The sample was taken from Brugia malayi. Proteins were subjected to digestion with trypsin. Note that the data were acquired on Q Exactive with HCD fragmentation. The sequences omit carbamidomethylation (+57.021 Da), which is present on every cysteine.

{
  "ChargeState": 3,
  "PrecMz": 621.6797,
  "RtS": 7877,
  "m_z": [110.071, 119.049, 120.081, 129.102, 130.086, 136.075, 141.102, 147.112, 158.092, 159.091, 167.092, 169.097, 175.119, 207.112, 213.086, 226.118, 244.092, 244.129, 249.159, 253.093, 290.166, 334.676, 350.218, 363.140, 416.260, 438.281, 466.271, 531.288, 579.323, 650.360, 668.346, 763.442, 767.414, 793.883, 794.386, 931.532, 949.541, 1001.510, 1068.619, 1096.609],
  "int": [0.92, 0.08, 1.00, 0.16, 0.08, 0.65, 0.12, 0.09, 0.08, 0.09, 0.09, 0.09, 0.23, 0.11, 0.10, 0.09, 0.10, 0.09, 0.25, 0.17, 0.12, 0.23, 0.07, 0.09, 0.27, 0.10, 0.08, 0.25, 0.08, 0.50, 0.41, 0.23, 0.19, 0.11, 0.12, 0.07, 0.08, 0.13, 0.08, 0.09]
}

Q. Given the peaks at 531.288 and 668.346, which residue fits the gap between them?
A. gap=137.058; residue=histidine (H); residue mass=137.059

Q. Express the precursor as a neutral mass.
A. 1862.017 Da, the result of (m/z minus 1.00728) times 3.

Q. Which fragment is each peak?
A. 175.119 y1 | 416.260 y3 | 531.288 y4 | 668.346 y5 | 334.676 y5++ | 767.414 y6 | 1001.510 y8 | 169.097 b2 | 438.281 b4 | 650.360 b6 | 763.442 b7 | 949.541 b9 | 1096.609 b10 | 158.092 y1-NH3 | 931.532 b9-H2O | 466.271 b9-H2O++ | 141.102 a2 | 1068.619 a10 | 213.086 PD internal | 244.092 DQ internal | 253.093 HD internal | 579.323 PLRPD internal | 110.071 immonium H | 120.081 immonium F

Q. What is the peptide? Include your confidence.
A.
1) APLRPDIVSFVHDQIR - 0.99

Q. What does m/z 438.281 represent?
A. For m/z 438.281, the assignment is b4: the first 4 residues (APLR), charge 1+.

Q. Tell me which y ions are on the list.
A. y1, y3, y4, y5, y6 and y8.